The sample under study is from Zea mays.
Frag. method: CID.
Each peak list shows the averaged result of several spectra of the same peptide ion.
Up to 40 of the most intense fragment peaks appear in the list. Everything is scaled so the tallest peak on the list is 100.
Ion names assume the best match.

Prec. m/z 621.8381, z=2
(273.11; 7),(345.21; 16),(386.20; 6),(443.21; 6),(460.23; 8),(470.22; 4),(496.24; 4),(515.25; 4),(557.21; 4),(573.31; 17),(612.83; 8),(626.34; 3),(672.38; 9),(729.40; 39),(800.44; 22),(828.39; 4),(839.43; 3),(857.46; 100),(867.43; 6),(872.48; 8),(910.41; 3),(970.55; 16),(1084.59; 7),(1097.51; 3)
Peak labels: 857.46 -> y9, 729.40 -> y7, 800.44 -> y8, 573.31 -> y5, 345.21 -> y3, 970.55 -> y10, 672.38 -> y6, 612.83 -> precursor-H2O++, 460.23 -> y4, 273.11 -> b3, 1084.59 -> y11, 386.20 -> b4, 443.21 -> b5, 496.24 -> b6-H2O
Peptide: GTNIGAGVIDPTK
Chance of being right: 99%